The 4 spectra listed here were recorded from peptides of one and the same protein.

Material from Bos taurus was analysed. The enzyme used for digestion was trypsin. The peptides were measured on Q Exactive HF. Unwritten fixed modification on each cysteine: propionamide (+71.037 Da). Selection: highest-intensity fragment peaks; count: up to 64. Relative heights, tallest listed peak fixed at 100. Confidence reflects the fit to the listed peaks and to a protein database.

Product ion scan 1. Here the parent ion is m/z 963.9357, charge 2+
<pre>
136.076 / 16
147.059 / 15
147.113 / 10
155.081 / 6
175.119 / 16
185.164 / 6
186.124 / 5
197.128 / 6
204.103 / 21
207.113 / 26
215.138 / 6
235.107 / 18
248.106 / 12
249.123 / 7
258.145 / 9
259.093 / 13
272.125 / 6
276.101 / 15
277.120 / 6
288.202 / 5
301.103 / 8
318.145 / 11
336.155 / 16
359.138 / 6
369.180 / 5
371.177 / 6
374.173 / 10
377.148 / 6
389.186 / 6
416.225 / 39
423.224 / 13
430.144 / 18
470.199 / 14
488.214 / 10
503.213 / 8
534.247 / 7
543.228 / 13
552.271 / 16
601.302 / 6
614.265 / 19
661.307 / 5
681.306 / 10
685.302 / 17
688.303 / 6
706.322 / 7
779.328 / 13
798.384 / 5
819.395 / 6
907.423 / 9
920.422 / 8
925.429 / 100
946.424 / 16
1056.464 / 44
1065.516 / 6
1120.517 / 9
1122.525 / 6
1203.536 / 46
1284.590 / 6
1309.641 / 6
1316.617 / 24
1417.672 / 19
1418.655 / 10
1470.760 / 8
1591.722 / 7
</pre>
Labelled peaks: y1+ +K (147.113); y3+ +FE (423.224); y4+ +E (552.271); y5+ +E (681.306); y7+ +PF (925.429); y8+ +M (1056.464); y9+ +F (1203.536); y10+ +L (1316.617); y11+ +T (1417.672); y12+ +C (1591.722); y14++ +FT (920.422); b2+ +SF (235.107); b3+ +T (336.155); y2-H2O+ (258.145); y4-H2O+ (534.247); y7-H2O+ (907.423); b3-H2O+ (318.145); b6-H2O+ (706.322); a2+ (207.113); internal TL-H2O (197.128); internal TL (215.138); internal TC-CO (248.106); internal FT (249.123); internal EE (259.093); internal TC (276.101); internal FE (277.120); internal TCT-H2O (359.138); internal CTL-H2O (371.177); internal PFE (374.173); internal TCT (377.148); internal CTL (389.186); internal PFEE (503.213); internal PFEEFE (779.328)
Top candidate: SFTCTLFMPFEEFEK [very high]

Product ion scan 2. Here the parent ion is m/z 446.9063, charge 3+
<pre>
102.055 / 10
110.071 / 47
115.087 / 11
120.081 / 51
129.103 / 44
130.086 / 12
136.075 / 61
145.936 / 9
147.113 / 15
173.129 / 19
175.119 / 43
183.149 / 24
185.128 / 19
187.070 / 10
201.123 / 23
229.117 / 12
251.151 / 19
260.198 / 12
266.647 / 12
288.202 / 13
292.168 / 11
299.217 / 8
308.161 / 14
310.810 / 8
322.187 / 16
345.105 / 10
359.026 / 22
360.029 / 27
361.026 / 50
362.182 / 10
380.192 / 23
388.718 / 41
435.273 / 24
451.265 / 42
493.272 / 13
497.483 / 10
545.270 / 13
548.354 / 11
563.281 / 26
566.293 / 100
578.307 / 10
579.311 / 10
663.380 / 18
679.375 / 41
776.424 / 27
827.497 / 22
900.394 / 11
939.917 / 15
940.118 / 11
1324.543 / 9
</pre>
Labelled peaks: y1+ +R (175.119); y2+ +L (288.202); y3+ +Y (451.265); y4+ +D (566.293); y5+ +L (679.375); y6+ +P (776.424); y6++ (388.718); b2+ +YK (292.168); b5+ +SPS (563.281); b5-H2O+ (545.270); imm(Y) (136.075)
Top candidate: YKSPSPLDYLR [very high]

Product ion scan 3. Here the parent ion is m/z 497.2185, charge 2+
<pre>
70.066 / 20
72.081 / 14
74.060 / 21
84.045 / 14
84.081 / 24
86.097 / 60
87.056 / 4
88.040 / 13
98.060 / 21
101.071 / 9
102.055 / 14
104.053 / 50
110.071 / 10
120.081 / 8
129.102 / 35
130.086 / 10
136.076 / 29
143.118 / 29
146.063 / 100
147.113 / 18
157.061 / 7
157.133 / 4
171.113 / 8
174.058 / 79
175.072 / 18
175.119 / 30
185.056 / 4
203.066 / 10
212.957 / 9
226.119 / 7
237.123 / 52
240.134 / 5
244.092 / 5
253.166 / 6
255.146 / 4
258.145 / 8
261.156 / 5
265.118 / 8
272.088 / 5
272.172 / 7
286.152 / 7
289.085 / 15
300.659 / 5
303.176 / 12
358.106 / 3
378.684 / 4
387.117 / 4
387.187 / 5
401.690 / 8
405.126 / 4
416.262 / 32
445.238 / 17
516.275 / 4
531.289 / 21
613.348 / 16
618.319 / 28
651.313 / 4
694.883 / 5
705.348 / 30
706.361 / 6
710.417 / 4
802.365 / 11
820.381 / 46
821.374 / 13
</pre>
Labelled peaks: y1+ +R (175.119); y2+ +Q (303.176); y3+ +I (416.262); y4+ +D (531.289); y5+ +S (618.319); y6+ +S (705.348); y7+ +D (820.381); b1+ +(ac)-M (174.058); b2+ +D (289.085); y2-NH3+ (286.152); y5-H2O++ (300.659); y7-H2O+ (802.365); y7-H2O++ (401.690); b3-H2O+ (358.106); a1+ (146.063); internal SS-H2O (157.061); internal SS (175.072); internal DS-H2O (185.056); internal DS (203.066); internal DSSD (405.126); imm(Q-NH3) (84.045); imm(L/I) (86.097); imm(D) (88.040); imm(Q) (101.071); imm(M) (104.053)
Top candidate: (ac)-MDSSDIQR [very high]

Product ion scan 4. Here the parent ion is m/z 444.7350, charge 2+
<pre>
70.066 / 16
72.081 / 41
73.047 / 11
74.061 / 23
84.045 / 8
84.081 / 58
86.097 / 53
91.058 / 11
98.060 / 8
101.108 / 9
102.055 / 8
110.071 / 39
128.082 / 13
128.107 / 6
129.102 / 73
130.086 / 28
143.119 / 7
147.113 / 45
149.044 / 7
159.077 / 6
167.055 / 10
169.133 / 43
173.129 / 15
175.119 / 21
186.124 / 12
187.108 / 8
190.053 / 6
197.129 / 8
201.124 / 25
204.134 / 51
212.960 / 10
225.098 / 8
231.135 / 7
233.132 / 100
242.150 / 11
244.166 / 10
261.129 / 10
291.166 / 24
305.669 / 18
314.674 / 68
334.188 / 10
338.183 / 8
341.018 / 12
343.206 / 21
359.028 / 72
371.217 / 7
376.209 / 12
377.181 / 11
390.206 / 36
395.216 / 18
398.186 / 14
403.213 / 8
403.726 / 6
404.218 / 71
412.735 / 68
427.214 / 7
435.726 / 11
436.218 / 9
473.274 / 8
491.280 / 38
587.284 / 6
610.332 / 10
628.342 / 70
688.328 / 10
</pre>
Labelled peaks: y1+ +K (147.113); y2+ +G (204.134); y3+ +S (291.166); y5+ +SL (491.280); y6+ +H (628.342); y6++ (314.674); y7++ +I (371.217); b2+ +M(ox)I (261.129); b3+ +H (398.186); y1-H2O+ (129.102); y1-NH3+ (130.086); y2-H2O+ (186.124); y2-NH3+ (187.108); y5-H2O+ (473.274); y6-H2O+ (610.332); y6-H2O++ (305.669); b2-CH4SO+ (197.129); b3-CH4SO+ (334.188); a2+ (233.132); p-CH4SO++ (412.735); p-H2O++ (435.726); p-NH3++ (436.218); internal SL-CO (173.129); internal SL (201.124); internal HS (225.098); internal IHS (338.183); imm(K-NH3) (84.081); imm(L/I) (86.097); imm(K) (101.108); imm(H) (110.071)
Top candidate: M(ox)IHSLSGK [very high]

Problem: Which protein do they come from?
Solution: Kynurenine 3-monooxygenase (KMO, A0A3Q1M294).

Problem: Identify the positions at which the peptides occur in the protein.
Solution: MDSSDIQR (1-8), MIHSLSGK (86-93), SFTCTLFMPFEEFEK (232-246), YKSPSPLDYLR (444-454).

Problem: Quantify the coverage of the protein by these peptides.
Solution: 42/471 residues (9%).